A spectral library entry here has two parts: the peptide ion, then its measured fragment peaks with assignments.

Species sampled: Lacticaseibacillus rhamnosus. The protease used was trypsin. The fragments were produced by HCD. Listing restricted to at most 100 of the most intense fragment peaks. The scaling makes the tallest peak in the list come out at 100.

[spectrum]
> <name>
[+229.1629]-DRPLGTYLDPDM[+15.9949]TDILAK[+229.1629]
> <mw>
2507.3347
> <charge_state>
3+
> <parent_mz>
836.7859
Peak m/z	RA	Annotation
119.072	3
121.825	4
121.831	4
122.800	7
122.812	6
122.821	4
131.469	4
136.076	5	immonium Y
150.216	4
150.254	4
150.299	3
150.377	4
150.385	4
150.399	4
150.407	5
150.851	4
151.606	4
151.623	7
151.635	6
167.680	4
190.354	5
191.868	6
191.879	4
191.892	7
191.910	6
191.920	5
208.301	3
213.086	4	int DP
228.883	10
228.899	7
230.170	10	intact tag
248.618	5
250.603	7
250.639	11
250.665	6
331.381	5
345.199	6	b1
376.276	20	y1
447.314	41	y2
477.188	5
487.306	12
491.155	6
491.251	14
491.323	5
491.373	4
559.333	7
560.397	39	y3
573.329	8	b8^2+
624.839	5	y9^2+
630.843	100	b9^2+
650.463	4
673.485	16	y4
722.892	5
736.884	15	b11^2+
761.366	9
767.509	8
767.605	19
767.745	5
778.903	6
788.508	13	y5
815.455	15	p-CH4SO^3+
815.787	28	p-CH4SO^3+ isotope
831.120	5
886.437	16
889.552	10	y6
918.436	10	b14^2+
972.599	6	y7-CH4SO
1000.013	5
1042.696	5
1049.072	5
1117.640	6
1144.616	6
1145.656	4	b8
1146.655	4	b8 isotope
1161.047	4
1177.120	4
1184.683	17
1185.665	9
1248.668	7	y9
1260.684	27	b9
1325.446	11
1325.632	5
1353.524	7
1645.766	5
2032.296	5
2350.939	4
2571.719	4
Conf.: 99%